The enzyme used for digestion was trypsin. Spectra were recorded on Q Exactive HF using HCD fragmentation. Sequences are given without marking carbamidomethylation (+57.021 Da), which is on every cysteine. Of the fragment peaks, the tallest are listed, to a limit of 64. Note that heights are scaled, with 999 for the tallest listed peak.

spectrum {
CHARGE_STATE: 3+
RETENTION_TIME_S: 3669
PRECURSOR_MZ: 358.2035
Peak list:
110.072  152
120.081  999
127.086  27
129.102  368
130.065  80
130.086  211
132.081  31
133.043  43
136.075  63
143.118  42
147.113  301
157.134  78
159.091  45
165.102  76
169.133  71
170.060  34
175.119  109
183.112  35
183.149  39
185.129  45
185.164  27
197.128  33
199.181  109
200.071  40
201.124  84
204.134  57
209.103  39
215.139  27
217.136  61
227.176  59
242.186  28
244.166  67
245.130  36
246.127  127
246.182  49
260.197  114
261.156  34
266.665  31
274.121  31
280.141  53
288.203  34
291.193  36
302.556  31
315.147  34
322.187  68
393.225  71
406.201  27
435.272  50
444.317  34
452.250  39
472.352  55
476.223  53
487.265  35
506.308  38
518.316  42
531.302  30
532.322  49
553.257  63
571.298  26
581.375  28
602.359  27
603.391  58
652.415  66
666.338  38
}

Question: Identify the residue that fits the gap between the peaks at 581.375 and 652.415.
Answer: Taking the difference yields 71.040, in agreement with alanine (A), residue mass 71.037.

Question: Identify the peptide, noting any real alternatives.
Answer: FCLAHAIIK
Confidence in the match: 99%
Runners-up: nothing close

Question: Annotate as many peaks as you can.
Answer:
| m/z | ion |
|---|---|
| 110.072 | immonium H |
| 120.081 | immonium F |
| 129.102 | y1-H2O |
| 130.086 | y1-NH3 |
| 133.043 | immonium C(cam) |
| 147.113 | y1 |
| 242.186 | y2-H2O |
| 260.197 | y2 |
| 280.141 | internal-AHA |
| 291.193 | y5²⁺ |
| 315.147 | b5²⁺ |
| 322.187 | internal-LAH |
| 393.225 | internal-LAHA |
| 435.272 | internal-HAII |
| 444.317 | y4 |
| 581.375 | y5 |
| 652.415 | y6 |

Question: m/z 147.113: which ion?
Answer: At m/z 147.113 the ion is y1, which denotes the last residue (K), charge 1+.

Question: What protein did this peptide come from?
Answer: Asparaginase (GEV33_014135, A0A8J6H7A1), residues 227 to 235.